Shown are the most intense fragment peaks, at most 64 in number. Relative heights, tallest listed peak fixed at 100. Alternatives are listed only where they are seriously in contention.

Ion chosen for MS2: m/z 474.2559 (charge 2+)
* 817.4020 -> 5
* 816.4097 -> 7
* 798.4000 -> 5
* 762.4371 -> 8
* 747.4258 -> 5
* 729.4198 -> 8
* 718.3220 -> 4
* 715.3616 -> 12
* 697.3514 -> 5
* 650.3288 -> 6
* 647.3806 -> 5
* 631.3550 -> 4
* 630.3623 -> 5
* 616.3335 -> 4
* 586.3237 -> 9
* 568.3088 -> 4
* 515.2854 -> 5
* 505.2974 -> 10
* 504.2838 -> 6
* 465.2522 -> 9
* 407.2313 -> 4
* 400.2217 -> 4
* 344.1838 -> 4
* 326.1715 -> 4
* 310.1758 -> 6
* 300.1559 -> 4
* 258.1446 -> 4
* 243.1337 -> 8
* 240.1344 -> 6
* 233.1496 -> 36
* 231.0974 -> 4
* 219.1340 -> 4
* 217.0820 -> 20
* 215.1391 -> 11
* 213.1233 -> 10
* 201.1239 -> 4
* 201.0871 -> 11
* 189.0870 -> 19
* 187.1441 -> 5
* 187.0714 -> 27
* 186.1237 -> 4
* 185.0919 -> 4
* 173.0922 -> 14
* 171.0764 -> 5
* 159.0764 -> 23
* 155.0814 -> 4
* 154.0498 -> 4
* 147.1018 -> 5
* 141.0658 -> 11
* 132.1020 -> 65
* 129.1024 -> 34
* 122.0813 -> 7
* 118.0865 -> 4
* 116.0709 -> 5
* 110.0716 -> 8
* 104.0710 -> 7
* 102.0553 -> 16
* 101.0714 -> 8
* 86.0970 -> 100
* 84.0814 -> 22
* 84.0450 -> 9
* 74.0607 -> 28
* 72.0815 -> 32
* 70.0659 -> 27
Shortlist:
#1 AEKASVETL: 98%
Modified residues: none
Elemental formula: C40H70N10O16
Calculated mass: 946.4971 Da
Precursor error: +0.1 ppm
Explained intensity: 61%
Bond coverage: 5 of 8
Protein match: Transcription initiation factor TFIID subunit 8 (TAF8, Q7Z7C8)
Residues: 53-61
Species: Homo sapiens
Neutral mass: 946.497 Da
Order taken from the database: A1-E2, K3-A4, S5-V6
Annotated peaks:
m/z 132.10: y1
m/z 233.15: y2
m/z 747.43: y7
m/z 201.09: b2
m/z 400.22: b4
m/z 586.32: b6
m/z 715.36: b7
m/z 816.41: b8
m/z 215.14: y2-H2O
m/z 344.18: y3-H2O
m/z 729.42: y7-H2O
m/z 568.31: b6-H2O
m/z 697.35: b7-H2O
m/z 798.40: b8-H2O
m/z 173.09: a2
m/z 465.25: precursor-H2O^2
m/z 141.07: internal AS-H2O
m/z 159.08: internal AS
m/z 231.10: internal ET
m/z 240.13: internal EK-H2O
m/z 258.14: internal EK
m/z 72.08: immonium V
m/z 74.06: immonium T
m/z 84.05: immonium E-H2O
m/z 84.08: immonium K-NH3
m/z 86.10: immonium L/I
m/z 102.06: immonium E

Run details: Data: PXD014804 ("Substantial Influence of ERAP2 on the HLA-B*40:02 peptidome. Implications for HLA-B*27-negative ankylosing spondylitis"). The analysed material came from Homo sapiens. The sample: strain: HMy2.C1R transfected with HLA-B*40:02; material: B lymphoblastoid cells; extract: HLA class I-bound peptides (W6/32 immunoaffinity, acid elution). These are peptides measured without any protease digest. Acquisition details: instrument Q Exactive, fragmentation HCD.